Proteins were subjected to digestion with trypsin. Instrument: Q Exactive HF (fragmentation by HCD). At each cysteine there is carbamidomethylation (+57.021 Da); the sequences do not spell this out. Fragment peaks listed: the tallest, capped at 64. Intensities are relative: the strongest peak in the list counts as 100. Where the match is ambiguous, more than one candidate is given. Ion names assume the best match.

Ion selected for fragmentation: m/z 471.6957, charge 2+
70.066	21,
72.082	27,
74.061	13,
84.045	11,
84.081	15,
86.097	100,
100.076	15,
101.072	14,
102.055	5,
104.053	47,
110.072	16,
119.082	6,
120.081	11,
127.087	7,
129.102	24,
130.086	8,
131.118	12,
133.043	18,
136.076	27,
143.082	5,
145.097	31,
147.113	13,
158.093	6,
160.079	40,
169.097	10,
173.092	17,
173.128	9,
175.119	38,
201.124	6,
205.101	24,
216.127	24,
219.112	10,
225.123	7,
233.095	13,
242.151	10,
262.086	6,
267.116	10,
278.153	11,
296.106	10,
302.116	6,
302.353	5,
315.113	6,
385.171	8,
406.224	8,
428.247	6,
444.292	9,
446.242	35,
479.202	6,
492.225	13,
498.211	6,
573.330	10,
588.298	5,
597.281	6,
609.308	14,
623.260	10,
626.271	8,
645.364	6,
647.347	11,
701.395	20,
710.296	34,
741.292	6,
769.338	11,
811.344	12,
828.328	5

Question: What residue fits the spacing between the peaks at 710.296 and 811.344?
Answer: Gap 101.048: threonine (T), residue mass 101.048.

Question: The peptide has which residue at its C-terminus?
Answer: R (arginine).

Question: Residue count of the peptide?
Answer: 8 amino acid residues.

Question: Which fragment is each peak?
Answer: 175.119 -> y1, 492.225 -> y4, 623.260 -> y5, 710.296 -> y6, 811.344 -> y7, 233.095 -> b2, 158.093 -> y1-NH3, 302.116 -> b3-H2O, 205.101 -> a2, 74.061 -> T immonium, 104.053 -> M immonium

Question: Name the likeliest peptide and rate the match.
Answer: MTSMMADR (high, 99%)